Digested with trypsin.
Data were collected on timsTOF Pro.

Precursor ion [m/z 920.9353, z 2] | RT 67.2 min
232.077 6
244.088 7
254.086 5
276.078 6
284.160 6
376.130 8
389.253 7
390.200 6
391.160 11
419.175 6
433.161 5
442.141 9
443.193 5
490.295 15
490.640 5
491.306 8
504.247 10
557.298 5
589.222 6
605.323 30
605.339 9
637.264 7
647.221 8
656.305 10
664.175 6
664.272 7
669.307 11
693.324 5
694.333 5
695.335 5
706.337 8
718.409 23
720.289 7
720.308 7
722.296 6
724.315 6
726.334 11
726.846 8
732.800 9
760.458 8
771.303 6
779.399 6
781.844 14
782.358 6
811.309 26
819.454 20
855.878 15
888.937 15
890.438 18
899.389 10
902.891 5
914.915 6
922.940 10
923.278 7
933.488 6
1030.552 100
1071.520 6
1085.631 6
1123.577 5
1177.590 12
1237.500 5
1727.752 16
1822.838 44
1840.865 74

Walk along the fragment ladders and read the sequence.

The precursor at m/z 920.9353 with charge 2+ has a neutral mass of 1839.856 Da.

y-ion series, C-terminus onward, starting at 19.018 (water plus a proton):
y(n) 389.253: +370.235 = a gap (residues unknown)
y(n) 490.295: +101.042 = T
y(n) 605.323: +115.028 = D
y(n) 718.409: +113.086 = L/I
y(n) 819.454: +101.045 = T
y(n) 933.488: +114.034 = N
y(n) 1030.552: +97.064 = P
y(n) 1177.590: +147.038 = M(+15.99)
Final y -> MH+: 663.27 = a gap (residues unknown)

The b ions, taken from the N-terminus, build up from a proton (1.007):
b(n) 390.200: +389.193 = a gap (residues unknown)
b(n) 504.247: +114.047 = N
b(n) 664.272: +160.025 = C(+57.02)
b(n) 811.309: +147.037 = M(+15.99)

Sequence with mass gaps: [389.193]NC[Carbamidomethyl]M[Oxidation]PNTLDT[370.235]. I and L are not distinguished.

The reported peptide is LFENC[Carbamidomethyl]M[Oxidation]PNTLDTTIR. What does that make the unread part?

LFE weighs 389.195, for the gap of 389.193.
TIR weighs 370.233, for the gap of 370.235.
Peptide mass: 1839.850 Da (calculated).

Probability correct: 99%
What each peak is:
389.253	y3+
390.200	b3+
391.160	FEN internal
490.295	y4+
504.247	b4+
605.323	y5+
664.272	b5+
669.307	y11++
694.333	y12-CH4SO++
718.409	y6+
726.334	y12++
781.844	y13-H2O++
811.309	b6+
819.454	y7+
855.878	y14-NH3++
933.488	y8+
1030.552	y9+
1177.590	y10+
1727.752	y14+